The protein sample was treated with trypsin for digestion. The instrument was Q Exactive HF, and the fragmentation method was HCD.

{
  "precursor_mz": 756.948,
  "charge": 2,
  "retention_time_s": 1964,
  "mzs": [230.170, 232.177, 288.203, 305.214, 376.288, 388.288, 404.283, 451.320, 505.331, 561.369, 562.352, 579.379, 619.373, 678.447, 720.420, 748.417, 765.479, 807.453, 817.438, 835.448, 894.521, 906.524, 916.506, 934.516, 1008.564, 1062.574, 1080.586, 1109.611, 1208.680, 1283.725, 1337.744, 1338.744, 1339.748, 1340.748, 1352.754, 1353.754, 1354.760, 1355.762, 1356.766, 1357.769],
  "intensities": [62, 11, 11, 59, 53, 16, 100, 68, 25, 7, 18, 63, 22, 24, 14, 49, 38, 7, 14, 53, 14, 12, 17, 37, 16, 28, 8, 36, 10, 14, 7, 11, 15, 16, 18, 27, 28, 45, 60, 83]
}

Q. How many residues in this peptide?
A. Peptide length = 8 residues.

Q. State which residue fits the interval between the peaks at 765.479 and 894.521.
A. Observed 129.042, residue mass 129.043, matched to glutamate (E).

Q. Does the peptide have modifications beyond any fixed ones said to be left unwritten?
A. Yes, namely a TMTpro tag on the N-terminus and a TMTpro tag on K8.

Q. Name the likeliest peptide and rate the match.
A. [+304.2071]-VTNESVQK[+304.2071]
ID confidence: very strong, 99%
Alternatives: -

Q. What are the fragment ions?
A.
b(1) 404.283
y(1) 451.320
y(2) 579.379
cleaved tag 305.214
b(5) 835.448
a(1) 376.288
b(4) 748.417
y(4) 765.479
b(6) 934.516
y(7) 1109.611
b(7) 1062.574
b(2) 505.331
y(3) 678.447
b(3) 619.373
y(2)-NH3 562.352
b(6)-H2O 916.506
y(6) 1008.564
a(4) 720.420
y(5) 894.521
b(5)-H2O 817.438
a(6) 906.524
a(5) 807.453
y(2)-H2O 561.369

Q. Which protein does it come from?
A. 5-methyltetrahydropteroyltriglutamate--homocysteine methyltransferase 2 (MS2, Q9SRV5), residues 393 to 400; it is shared, with other genes numbering 2.